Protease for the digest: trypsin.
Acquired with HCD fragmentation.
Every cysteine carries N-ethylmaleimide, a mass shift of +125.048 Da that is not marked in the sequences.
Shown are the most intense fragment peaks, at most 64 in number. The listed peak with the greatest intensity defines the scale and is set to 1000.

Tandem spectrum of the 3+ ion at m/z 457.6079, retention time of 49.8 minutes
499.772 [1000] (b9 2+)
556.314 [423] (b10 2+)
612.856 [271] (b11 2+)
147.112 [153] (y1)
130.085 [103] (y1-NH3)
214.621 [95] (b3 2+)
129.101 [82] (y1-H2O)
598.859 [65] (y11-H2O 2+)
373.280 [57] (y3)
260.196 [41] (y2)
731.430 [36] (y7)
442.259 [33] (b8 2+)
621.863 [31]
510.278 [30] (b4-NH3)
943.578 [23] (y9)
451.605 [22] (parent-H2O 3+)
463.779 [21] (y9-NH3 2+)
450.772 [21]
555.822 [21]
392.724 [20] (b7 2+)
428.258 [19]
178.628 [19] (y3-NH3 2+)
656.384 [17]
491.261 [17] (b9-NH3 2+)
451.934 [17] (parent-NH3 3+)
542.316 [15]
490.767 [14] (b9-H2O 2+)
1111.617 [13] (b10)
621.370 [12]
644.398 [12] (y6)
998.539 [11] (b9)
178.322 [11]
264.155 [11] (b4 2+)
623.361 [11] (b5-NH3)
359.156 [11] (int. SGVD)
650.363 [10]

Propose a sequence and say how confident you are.
- RRDVISGVDLLK: secure

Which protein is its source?
RHTO0S08e03884g1_1 (RHTO0S_08e03884g, A0A061B6Z3, Rhodotorula toruloides), residues 173 to 184; the same sequence is also encoded elsewhere (other genes: 1).

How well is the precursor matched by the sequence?
Compared with the calculated m/z (457.6087), the error amounts to -1.7 ppm.

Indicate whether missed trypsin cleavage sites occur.
It contains 2, located after R1 and R2.

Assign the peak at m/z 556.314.
The peak at m/z 556.314 is b10 2+: the first 10 residues (RRDVISGVDL), charge 2+.